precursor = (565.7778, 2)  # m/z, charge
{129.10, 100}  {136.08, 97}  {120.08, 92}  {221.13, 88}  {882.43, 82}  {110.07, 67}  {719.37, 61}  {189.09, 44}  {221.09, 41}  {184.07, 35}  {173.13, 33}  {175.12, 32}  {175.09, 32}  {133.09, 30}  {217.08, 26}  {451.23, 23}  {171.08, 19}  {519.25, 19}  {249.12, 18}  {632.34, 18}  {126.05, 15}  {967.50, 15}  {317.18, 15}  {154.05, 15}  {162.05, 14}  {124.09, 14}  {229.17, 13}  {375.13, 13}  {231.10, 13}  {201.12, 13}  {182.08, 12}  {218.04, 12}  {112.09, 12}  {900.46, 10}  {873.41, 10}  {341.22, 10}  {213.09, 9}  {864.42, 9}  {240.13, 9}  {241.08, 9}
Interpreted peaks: y1 (175.12); y4 (519.25); y5 (632.34); y6 (719.37); y7 (882.43); b2 (249.12); y7-H2O (864.42); a2 (221.13); int(SI-CO) (173.13); int(SI) (201.12); Imm-R-NH3 (112.09); Imm-F (120.08); Imm-Y (136.08)
Possible identities:
1) TFYSISQER (confidence 99%)
Chemical formula: C50H75N13O17
Precursor error: +0.6 ppm
Matched intensity: 48%
Bond coverage: 5 of 8
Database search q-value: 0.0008
Protein match: Cytochrome c oxidase assembly factor 3 homolog, mitochondrial (COA3, Q9Y2R0)
Location: 75-83
Species: Homo sapiens
Observed mass: 1129.541 Da
Order taken from the database: T1-F2, S6-E8

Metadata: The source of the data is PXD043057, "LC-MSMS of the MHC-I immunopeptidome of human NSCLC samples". The sample derives from Homo sapiens. Sample details: material: lung tumor tissue; clinical group: non-small cell lung carcinoma; extract: MHC class I immunoprecipitation (W6/32), eluted peptides. Undigested sample; no protease applied. Mass spectrometer used: orbitrap.